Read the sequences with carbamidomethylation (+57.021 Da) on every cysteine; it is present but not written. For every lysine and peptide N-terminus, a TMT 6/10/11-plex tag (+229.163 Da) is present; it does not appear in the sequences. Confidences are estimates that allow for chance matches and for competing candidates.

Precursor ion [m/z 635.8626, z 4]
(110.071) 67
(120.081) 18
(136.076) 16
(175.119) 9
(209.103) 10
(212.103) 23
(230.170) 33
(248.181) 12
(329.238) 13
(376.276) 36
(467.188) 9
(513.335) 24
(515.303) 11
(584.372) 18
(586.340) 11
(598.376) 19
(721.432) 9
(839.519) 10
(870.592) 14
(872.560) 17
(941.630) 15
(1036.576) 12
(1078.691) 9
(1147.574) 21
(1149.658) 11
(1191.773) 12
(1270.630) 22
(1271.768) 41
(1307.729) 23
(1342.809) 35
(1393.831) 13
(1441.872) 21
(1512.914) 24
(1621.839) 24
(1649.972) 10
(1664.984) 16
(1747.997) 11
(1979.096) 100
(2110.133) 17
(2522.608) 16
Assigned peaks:
* 175.12 = y1 +R
* 1147.57 = y9
* 329.24 = b1 +V
* 598.38 = b4 +PAT
* 839.52 = b6 +LQ
* 136.08 = Y immonium
* 230.17 = cleaved tag
Ranking:
1. VPATLQVLQTLPEENYQVLR - strong
Chemical formula: C112[13C]4H191N28[15N]O34
Precursor error: +0.0 ppm
Species: Homo sapiens

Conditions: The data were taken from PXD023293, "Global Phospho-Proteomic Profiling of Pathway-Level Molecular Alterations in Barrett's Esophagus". This sample is of Homo sapiens origin. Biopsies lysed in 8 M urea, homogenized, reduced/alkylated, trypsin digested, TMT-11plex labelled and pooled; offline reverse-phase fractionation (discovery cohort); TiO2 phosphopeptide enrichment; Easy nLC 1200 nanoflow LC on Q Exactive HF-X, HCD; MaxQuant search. Sample conditions: material: esophageal biopsy; multiplexed: Barrett's esophagus, paired adjacent normal and non-Barrett's control biopsies. Proteins were subjected to digestion with trypsin. Instrument: Q Exactive HF-X. The software merged each recognised isotope cluster into one peak at charge 1.